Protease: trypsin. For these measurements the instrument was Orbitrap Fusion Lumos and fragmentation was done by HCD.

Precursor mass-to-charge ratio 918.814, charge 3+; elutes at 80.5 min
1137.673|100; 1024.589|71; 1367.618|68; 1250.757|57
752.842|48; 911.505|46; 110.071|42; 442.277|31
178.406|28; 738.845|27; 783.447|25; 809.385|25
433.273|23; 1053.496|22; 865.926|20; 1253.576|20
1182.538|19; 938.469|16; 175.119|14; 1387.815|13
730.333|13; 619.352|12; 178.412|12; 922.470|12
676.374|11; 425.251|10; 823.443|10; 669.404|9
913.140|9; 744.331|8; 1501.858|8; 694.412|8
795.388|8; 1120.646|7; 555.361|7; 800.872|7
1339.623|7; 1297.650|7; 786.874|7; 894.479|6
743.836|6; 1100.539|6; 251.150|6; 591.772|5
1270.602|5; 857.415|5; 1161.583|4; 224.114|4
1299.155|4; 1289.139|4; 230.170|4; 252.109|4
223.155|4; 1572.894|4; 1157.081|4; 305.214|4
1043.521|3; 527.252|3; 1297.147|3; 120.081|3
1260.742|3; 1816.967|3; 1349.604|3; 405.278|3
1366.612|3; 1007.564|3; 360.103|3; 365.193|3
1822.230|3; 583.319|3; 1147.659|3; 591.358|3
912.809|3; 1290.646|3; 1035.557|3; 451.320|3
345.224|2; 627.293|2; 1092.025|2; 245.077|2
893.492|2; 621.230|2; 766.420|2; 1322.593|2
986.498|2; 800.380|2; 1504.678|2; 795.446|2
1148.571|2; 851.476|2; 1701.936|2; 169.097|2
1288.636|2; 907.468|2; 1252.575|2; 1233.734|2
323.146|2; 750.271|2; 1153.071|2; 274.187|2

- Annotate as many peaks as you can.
  y1 +R 175.119; y2 +V 274.187; y3 +A 345.224; y4 +P 442.277; y5 +L 555.361; y6 +N 669.404; y7 +N 783.447; y8 +Q 911.505; y9 +L 1024.589; y10 +L 1137.673; y11 +L 1250.757; y12 +H 1387.815; y12²⁺ 694.412; y13 +N 1501.858; y14 +A 1572.894; y15 +E 1701.936; y15²⁺ 851.476; y16 +D 1816.967; y20²⁺ 1161.583; b1 +(+304.21)-Q 433.273; b2 +W 619.352; b3 +G 676.374; b4 +F 823.443; b5 +D 938.469; b6 +D 1053.496; b7 +E 1182.538; b8 +A 1253.576; b9 +N 1367.618; b10 +H 1504.678; b10²⁺ 752.842; b11²⁺ +L 809.385; b12²⁺ +L 865.926; b13²⁺ +L 922.470; b14²⁺ +Q 986.498; b15²⁺ +N 1043.521; b16²⁺ +N 1100.539; b17²⁺ +L 1157.081; y4-NH3 425.251; y7-NH3 766.420; y8-NH3 894.479; y9-NH3 1007.564; y10-NH3 1120.646; y11-NH3 1233.734; y20-NH3²⁺ 1153.071; b9-H2O 1349.604; b10-H2O²⁺ 743.836; b10-NH3²⁺ 744.331; b11-H2O²⁺ 800.380; b11-NH3²⁺ 800.872; b12-NH3²⁺ 857.415; b16-NH3²⁺ 1092.025; b17-NH3²⁺ 1148.571; a1 405.278; a2 591.358; a4 795.446; a9 1339.623; p-H2O³⁺ 912.809; p-NH3³⁺ 913.140; internal-PA 169.097; internal-HL-CO 223.155; internal-NH-CO 224.114; internal-DE 245.077; internal-HL 251.150; internal-NH 252.109; internal-ANH 323.146; internal-DDE 360.103; internal-NHL 365.193; H immonium 110.071; F immonium 120.081; cleaved tag 305.214

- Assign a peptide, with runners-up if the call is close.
  (+304.21)-QWGFDDEANHLLLQNNLPAVR
Match confidence: 99%
Other possibilities: n/a

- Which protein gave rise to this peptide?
  T-complex protein 1 subunit epsilon (CCT5, P48643), residues 303 to 323.